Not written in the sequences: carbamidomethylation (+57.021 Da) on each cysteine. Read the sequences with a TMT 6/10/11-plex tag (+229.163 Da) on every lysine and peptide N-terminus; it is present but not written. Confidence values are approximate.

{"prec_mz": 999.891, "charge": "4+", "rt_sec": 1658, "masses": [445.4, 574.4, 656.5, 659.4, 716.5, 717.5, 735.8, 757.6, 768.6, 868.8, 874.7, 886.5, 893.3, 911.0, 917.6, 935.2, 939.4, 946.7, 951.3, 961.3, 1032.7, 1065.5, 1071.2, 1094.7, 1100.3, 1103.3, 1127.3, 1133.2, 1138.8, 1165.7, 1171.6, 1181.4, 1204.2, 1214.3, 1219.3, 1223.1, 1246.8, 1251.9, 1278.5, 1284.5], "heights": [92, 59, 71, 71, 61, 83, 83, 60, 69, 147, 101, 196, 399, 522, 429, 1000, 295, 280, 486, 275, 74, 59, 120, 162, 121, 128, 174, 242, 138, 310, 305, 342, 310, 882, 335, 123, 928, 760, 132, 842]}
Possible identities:
  TRDDGDEEGLLT(ph)HS(ph)EEELEHSQDT(ph)DADDGALQ 25%
  TRDDGDEEGLLTHS(ph)EEELEHS(ph)QDT(ph)DADDGALQ 15%
  TRDDGDEEGLLT(ph)HSEEELEHS(ph)QDT(ph)DADDGALQ 15%
  TRDDGDEEGLLT(ph)HS(ph)EEELEHS(ph)QDTDADDGALQ 15%
  something unlisted 30%
Measured neutral mass: 3995.535 Da
Fragment annotation (top candidate): 1100.3 y10, 717.5 b4, 445.4 b6^2+, 659.4 b10^2+, 768.6 b17^3+, 1127.3 b26^3+, 1165.7 b27^3+, 1246.8 b30^3+, 757.6 b12-H3PO4^2+, 1103.3 b17-H3PO4^2+, 735.8 b17-H3PO4^3+, 1251.9 b31-H3PO4^3+, 1204.2 b28^3+ or b9, 1223.1 y31^3+ or b29^3+

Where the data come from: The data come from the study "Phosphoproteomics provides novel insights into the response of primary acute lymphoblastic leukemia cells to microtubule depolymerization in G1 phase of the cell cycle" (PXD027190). The sample was sourced from Homo sapiens. The sample: strain: ALL-5 primary acute lymphoblastic leukemia cells; material: cells (G1 phase, elutriated); health: acute lymphoblastic leukemia; medium: Iscove's Modified Dulbecco's Medium with supplements; extract: phosphopeptide enriched (TiO2 and Fe-NTA). The enzyme used for digestion was trypsin. Acquired on Orbitrap Fusion Lumos. Fragment m/z values are accurate only to about 0.5.